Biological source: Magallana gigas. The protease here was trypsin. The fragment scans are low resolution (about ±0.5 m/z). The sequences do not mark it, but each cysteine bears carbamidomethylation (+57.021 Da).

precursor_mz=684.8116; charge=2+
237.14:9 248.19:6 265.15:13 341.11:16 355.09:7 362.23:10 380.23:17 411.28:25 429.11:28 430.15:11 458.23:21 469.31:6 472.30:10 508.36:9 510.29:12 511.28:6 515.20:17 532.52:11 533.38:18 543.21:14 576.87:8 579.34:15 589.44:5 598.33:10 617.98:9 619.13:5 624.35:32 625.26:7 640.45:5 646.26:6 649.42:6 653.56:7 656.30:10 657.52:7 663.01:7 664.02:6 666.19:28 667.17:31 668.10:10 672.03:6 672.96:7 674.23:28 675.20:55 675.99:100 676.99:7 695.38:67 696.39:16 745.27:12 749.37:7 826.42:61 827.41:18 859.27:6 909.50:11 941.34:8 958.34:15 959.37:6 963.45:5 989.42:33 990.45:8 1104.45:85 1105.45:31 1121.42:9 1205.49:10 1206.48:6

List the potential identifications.
YTDYMANVYTK
Probability correct: 0.99

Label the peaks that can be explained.
237.14 -> a2; 248.19 -> y2; 265.15 -> b2; 362.23 -> b3-H2O; 380.23 -> b3; 411.28 -> y3; 510.29 -> y4; 511.28 -> y4 isotope; 515.20 -> a4; 543.21 -> b4; 624.35 -> y5; 625.26 -> y5 isotope; 646.26 -> a5; 656.30 -> b5-H2O; 674.23 -> b5; 675.99 -> precursor-H2O++; 695.38 -> y6; 696.39 -> y6 isotope; 745.27 -> b6; 826.42 -> y7; 827.41 -> y7 isotope; 859.27 -> b7; 941.34 -> b8-NH3; 958.34 -> b8; 959.37 -> b8 isotope; 989.42 -> y8; 990.45 -> y8 isotope; 1104.45 -> y9; 1105.45 -> y9 isotope; 1121.42 -> b9; 1205.49 -> y10 or b10-NH3

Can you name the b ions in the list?
b2, b3, b4, b5, b6, b7, b8 and b9.

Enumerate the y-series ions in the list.
y2, y3, y4, y5, y6, y7, y8 and y9.

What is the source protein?
Neuroglobin-1 (CGI_10027926, K1RX51), residues 166 to 176; number of other genes with the same peptide: 1.

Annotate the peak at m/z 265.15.
Ion: b2. m/z: 265.15. Corresponds to the first 2 residues (YT), charge 1+.